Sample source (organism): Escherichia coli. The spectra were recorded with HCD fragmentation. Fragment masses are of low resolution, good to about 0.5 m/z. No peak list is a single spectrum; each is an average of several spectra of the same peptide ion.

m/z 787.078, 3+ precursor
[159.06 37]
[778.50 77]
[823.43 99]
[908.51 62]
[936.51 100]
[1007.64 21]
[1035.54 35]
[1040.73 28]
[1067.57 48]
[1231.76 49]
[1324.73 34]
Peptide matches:
1. RNSNFFGLVDGLNFAVQYLGK [strong]
Modified residues: none | Molecular formula: C109H163N29O30 | Monoisotopic mass: 2358.2121 Da | Share of listed intensity explained: 79% | Bond coverage: 5 of 20 | Source protein: Outer membrane porin F (ompF, P02931) | Species: Escherichia coli | Order taken from the database: R1-G7, D10-F14, A15-Y18, L19-K21
Fragment ions: {"936.51": "b8+", "823.43": "b7+", "778.50": "y7+", "908.51": "y8-NH3+ or a8+", "159.06": "y3++", "1035.54": "b9+", "1324.73": "y12+", "1007.64": "a9+"}